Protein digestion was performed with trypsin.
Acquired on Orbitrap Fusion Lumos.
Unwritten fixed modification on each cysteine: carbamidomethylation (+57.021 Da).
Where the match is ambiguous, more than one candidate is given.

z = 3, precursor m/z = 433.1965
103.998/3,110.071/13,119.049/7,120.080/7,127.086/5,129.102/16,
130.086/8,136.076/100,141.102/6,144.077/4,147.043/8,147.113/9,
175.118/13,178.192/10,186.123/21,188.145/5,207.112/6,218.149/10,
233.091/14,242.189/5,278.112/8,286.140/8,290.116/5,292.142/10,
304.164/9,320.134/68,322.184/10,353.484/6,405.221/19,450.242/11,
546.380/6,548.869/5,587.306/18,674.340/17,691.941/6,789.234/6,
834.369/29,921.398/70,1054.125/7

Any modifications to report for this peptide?
No, nothing to report.

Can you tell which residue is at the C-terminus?
Arginine, i.e. R.

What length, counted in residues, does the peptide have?
Its length is 10 residues.

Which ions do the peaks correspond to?
m/z 110.071: imm. H
m/z 120.080: imm. F
m/z 136.076: imm. Y
m/z 175.118: y1
m/z 278.112: b2
m/z 322.184: y2
m/z 450.242: y3
m/z 587.306: y4
m/z 674.340: y5
m/z 834.369: y6
m/z 921.398: y7

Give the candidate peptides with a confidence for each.
YNVSCSHQFR (prob. 99%)

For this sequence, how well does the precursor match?
Expected m/z 433.1963; deviation +0.6 ppm.

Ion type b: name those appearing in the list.
b2.

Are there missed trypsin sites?
No site was missed.

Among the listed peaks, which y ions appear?
y1, y2, y3, y4, y5, y6 and y7.